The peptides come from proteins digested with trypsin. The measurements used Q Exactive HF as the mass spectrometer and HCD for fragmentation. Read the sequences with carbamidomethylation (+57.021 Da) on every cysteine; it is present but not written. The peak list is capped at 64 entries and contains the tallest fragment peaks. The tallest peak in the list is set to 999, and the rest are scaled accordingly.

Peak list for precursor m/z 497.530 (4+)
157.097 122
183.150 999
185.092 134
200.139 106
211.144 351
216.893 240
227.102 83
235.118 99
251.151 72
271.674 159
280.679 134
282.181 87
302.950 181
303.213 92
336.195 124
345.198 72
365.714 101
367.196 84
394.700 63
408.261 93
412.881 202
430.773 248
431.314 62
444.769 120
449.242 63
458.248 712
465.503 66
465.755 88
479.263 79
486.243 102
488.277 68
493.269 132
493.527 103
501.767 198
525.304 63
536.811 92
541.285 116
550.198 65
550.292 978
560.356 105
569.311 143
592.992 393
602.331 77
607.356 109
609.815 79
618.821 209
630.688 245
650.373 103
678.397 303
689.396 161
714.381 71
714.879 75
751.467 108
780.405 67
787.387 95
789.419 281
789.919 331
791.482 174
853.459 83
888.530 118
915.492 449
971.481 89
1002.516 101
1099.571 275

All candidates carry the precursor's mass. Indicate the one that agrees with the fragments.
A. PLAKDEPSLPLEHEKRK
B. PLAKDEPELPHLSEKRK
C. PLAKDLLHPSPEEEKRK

C: PLAKDLLHPSPEEEKRK.

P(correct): 0.99
Assigned peaks:
  303.213 y(2)
  431.314 y(3)
  560.356 y(4)
  280.679 y(4)++
  689.396 y(5)
  345.198 y(5)++
  915.492 y(7)
  458.248 y(7)++
  1002.516 y(8)
  501.767 y(8)++
  1099.571 y(9)
  550.292 y(9)++
  367.196 y(9)+++
  618.821 y(10)++
  412.881 y(10)+++
  488.277 y(12)+++
  789.419 y(13)++
  853.459 y(14)++
  569.311 y(14)+++
  592.992 y(15)+++
  630.688 y(16)+++
  211.144 b(2)
  282.181 b(3)
  525.304 b(5)
  751.467 b(7)
  888.530 b(8)
  444.769 b(8)++
  536.811 b(10)++
  714.381 b(13)++
  271.674 y(4)-H2O++
  336.195 y(5)-H2O++
  449.242 y(7)-H2O++
  541.285 y(9)-H2O++
  609.815 y(10)-H2O++
  780.405 y(13)-H2O++
  183.150 a(2)
  493.269 p-NH3++++
  157.097 int PS-CO
  185.092 int PS
  200.139 int AK
  227.102 int PE
  235.118 int HP
  251.151 int LH
  479.263 int DLLH
  714.879 b(13)++ M+1
  789.919 y(13)++ M+1